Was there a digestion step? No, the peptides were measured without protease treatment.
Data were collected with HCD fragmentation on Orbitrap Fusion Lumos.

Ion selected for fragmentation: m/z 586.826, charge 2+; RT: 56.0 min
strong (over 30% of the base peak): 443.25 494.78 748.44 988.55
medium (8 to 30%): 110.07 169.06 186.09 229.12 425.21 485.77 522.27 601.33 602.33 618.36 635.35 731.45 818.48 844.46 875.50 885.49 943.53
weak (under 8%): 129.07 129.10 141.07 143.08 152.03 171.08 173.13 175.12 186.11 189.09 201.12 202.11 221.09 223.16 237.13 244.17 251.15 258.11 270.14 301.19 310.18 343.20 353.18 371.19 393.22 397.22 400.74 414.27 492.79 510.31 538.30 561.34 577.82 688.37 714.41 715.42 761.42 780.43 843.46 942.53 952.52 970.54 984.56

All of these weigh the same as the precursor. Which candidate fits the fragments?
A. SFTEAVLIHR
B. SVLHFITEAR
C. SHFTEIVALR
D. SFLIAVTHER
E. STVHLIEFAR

Result: E, STVHLIEFAR.

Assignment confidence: 99%
Identified fragments: y6 748.44 | y7++ 443.25 | y5 635.35 | y7 885.49 | b4 425.21 | immonium H 110.07 | y4 522.27 | b2-H2O 171.08 | b5 538.30 | a4 397.22 | y8++ 492.79 | y3 393.22 | y1 175.12 | y8 984.56 | b2 189.09 | b3-H2O 270.14 | a5 510.31 | prec-H2O++ 577.82 | b7 780.43